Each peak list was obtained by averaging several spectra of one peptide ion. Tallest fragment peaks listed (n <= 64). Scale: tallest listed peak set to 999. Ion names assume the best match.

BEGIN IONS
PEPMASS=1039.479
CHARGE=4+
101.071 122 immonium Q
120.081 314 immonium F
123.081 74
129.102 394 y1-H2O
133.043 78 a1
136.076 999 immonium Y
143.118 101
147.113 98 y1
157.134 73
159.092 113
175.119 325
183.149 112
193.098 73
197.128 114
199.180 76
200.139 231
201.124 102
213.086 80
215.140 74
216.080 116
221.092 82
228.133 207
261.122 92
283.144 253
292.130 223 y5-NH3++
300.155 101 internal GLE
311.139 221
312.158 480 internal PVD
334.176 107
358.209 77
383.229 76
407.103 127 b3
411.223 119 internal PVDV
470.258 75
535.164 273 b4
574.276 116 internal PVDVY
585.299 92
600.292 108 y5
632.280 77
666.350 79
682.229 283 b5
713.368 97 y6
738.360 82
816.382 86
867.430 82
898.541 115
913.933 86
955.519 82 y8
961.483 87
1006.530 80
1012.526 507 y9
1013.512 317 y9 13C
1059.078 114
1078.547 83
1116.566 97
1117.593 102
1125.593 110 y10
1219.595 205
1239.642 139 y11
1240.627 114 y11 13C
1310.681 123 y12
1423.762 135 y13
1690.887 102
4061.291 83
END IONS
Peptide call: C(cam)MDQFPVDVYQGGAGTSVN(deam)M(ox)NTNEVLANIGLELMGHQK
Assignment confidence: 30%
Could also be: C(cam)MDQFPVDVYQGGAGTSVNM(ox)N(deam)TNEVLANIGLELMGHQK, 30%; C(cam)MDQFPVDVYQGGAGTSVNM(ox)NTN(deam)EVLANIGLELMGHQK, 30%
Protein match: Aspartate ammonia-lyase (aspA, P0AC38)
Location: 89-126
Species: Escherichia coli

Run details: The sample is from Escherichia coli. Fragmentation type: HCD.